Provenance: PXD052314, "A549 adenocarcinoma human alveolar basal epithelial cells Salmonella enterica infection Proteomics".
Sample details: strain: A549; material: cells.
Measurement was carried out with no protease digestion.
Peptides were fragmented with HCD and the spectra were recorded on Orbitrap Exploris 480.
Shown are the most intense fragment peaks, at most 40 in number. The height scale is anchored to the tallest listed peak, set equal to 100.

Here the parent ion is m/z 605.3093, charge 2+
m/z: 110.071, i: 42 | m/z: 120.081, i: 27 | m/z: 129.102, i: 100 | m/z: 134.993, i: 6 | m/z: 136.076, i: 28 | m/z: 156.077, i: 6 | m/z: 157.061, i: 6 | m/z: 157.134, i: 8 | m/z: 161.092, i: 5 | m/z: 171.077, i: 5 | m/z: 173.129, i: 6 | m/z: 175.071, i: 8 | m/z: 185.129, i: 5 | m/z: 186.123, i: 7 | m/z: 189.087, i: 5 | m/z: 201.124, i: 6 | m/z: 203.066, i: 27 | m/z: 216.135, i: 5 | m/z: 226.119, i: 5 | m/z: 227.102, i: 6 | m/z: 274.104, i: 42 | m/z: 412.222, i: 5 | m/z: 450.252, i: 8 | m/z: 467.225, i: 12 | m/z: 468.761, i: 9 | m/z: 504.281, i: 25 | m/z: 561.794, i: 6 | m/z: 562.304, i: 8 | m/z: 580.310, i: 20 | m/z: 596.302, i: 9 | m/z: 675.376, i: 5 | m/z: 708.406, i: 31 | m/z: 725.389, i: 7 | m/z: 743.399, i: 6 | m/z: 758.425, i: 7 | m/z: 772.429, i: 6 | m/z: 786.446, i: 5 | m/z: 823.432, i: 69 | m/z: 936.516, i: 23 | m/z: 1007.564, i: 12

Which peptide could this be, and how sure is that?
SDALDKIRYE
ID confidence: 0.99

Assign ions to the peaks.
136.076 (Y immonium), 157.134 (internal AL-CO), 175.071 (a2+), 185.129 (internal AL), 203.066 (b2+), 274.104 (b3+), 412.222 (y6++), 450.252 (b8++), 467.225 (y3+), 468.761 (y7++), 504.281 (y8++), 561.794 (y9++), 562.304 (y4-H2O+), 580.310 (y4+), 596.302 (precursor-H2O++), 708.406 (y5+), 725.389 (b7-H2O+), 743.399 (b7+), 823.432 (y6+), 936.516 (y7+)

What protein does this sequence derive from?
Heat shock protein HSP 90-alpha (HSP90AA1, P07900, Homo sapiens), residues 53 to 62 (shared; other genes: 4).

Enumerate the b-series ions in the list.
b2, b3, b7 and b8.

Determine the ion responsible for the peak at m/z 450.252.
It is b8++ at m/z 450.252: the first 8 residues (SDALDKIR), charge 2+.